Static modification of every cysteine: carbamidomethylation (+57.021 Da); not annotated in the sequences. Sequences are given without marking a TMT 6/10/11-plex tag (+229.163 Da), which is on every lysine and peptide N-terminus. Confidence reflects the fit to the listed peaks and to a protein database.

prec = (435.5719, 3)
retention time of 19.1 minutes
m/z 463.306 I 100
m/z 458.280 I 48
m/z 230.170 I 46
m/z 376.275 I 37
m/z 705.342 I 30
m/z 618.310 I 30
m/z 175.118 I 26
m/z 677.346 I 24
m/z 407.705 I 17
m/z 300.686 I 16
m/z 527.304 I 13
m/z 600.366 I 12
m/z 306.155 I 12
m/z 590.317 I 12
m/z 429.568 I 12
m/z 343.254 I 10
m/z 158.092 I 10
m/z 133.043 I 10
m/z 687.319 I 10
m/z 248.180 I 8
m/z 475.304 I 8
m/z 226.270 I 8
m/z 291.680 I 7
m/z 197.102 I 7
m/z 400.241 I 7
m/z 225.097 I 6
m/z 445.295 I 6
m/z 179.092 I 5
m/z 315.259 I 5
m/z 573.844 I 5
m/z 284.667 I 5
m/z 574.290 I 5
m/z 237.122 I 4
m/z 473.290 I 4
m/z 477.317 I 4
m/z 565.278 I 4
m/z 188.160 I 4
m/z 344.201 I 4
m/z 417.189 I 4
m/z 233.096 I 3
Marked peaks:
ion	m/z
y1	376.275
y2	463.306
y3	600.366
y3^2+	300.686
y4^2+	344.201
b1	343.254
b2	458.280
b3	618.310
b4	705.342
y2-H2O	445.295
y3-H2O^2+	291.680
a1	315.259
a3	590.317
a4	677.346
p-H2O^3+	429.568
int. SH-CO	197.102
int. SH	225.097
imm. C(cam)	133.043
intact tag	230.170
Best candidate: LDCSHSK
Estimated probability: 99%
PTMs: only the fixed ones
Molecular formula: C49[13C]8H95N13[15N]2O17S
Calculated mass: 1303.6960 Da
Error: -1.6 ppm
Intensity explained: 72%
Bond coverage: 6 of 6
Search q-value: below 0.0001
From protein: Isoform 3 of Ligand-dependent corepressor (LCOR, Q96JN0-3)
Location: 1544-1550
Species: Homo sapiens
Neutral mass: 1303.694 Da

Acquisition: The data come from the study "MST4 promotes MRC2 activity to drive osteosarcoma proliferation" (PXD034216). Organism: Homo sapiens. Sample conditions: strain: SaOS-2; material: osteosarcoma cells; tmt mix: MST4 overexpression and empty vector control, three replicates each. Cleavage enzyme: trypsin. The measurements used Orbitrap Fusion as the mass spectrometer and HCD for fragmentation.